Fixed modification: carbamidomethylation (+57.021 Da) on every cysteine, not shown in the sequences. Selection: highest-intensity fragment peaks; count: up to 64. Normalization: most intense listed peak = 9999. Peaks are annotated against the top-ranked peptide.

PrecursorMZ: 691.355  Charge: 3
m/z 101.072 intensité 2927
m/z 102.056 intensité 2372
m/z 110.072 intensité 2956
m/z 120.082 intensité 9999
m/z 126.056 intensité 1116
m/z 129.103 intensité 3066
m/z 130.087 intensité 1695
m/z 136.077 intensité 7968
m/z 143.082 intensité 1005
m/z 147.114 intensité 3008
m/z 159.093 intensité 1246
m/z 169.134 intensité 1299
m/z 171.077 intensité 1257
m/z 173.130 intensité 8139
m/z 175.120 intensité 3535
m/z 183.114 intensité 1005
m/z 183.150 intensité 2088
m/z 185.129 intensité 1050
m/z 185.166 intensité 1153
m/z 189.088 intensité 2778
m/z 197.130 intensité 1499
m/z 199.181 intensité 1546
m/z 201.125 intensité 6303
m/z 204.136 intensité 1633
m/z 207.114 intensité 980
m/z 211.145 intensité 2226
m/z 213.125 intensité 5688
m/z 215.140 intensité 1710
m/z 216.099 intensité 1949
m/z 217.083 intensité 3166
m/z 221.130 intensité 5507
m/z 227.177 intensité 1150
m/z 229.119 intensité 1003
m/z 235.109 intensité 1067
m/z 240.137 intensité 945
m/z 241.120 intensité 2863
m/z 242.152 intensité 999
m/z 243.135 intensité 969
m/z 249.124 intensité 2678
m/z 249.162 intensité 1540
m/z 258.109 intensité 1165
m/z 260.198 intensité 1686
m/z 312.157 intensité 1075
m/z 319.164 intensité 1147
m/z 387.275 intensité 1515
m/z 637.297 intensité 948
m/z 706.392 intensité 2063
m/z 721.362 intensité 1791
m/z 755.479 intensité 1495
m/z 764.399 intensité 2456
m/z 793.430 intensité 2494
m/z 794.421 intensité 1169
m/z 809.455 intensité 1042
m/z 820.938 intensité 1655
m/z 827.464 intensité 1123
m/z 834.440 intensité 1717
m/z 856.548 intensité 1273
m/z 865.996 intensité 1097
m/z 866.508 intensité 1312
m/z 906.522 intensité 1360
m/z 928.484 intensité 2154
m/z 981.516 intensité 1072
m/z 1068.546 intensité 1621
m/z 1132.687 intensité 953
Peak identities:
175.120 → y1+ +R
387.275 → y3+ +VI
706.392 → y6+ +GFD
793.430 → y7+ +S
906.522 → y8+ +L
764.399 → y14++
820.938 → y15++ +I
928.484 → y17++ +SQ
217.083 → b2+ +SE
189.088 → a2+
101.072 → imm(Q)
102.056 → imm(E)
120.082 → imm(F)
Candidate: SESQIASEIAQLSGFDVIR, carrying a sodium ion in place of a proton (+21.982 Da) at an undetermined site, probability 40%; none of these, probability 60%
Observed mass: 2071.043 Da

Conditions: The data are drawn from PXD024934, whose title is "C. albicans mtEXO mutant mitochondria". Sample: Candida albicans. Proteolysis: trypsin. Instrument = LTQ Orbitrap Elite; fragmentation = HCD.